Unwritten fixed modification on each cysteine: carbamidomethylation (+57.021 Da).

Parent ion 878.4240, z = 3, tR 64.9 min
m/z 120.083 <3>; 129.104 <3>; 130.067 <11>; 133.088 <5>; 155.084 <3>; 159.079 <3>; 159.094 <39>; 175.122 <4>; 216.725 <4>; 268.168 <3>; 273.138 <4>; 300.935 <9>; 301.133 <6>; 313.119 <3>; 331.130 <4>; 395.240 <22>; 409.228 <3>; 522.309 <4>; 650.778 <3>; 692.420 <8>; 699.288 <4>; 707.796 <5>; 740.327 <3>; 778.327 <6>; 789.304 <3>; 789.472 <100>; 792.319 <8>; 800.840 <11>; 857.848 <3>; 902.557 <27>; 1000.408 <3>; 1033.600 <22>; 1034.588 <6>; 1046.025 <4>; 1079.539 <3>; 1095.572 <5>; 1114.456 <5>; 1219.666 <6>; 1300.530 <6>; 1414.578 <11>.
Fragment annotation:
  175.122 y1
  409.228 y3
  522.309 y4
  692.420 y6
  789.472 y7
  395.240 y7^2+
  902.557 y8
  1033.600 y9
  1219.666 y10
  159.079 b2
  740.327 b7
  1000.408 b9
  1114.456 b10
  1300.530 b11
  650.778 b11^2+
  1414.578 b12
  707.796 b12^2+
  800.840 b13^2+
  699.288 b12-NH3^2+
  792.319 b13-NH3^2+
  857.848 b14-NH3^2+
  155.084 int. PG
  268.168 int. LPG
  273.138 int. NW-CO
  301.133 int. NW
  159.094 Imm-W
Proposed peptide: GTSDEIHMENWNWMLPGLIYAR, 0.99
Chemical formula: C118H173N31O34S2 | Monoisotopic mass: 2632.2203 Da | Backbone bonds with an ion: 13 of 21 | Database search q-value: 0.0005 | Residues whose order the peaks leave open: G1-T2, S3-H7, M8-E9, G17-L18, Y20-A21

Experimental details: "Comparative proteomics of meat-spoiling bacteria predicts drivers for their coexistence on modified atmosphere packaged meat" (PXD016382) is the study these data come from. Conditions of this sample: material: bacterial cells; medium: meat simulation medium; time: exponential growth phase. enzyme=trypsin. Setup: Q Exactive HF-X, HCD.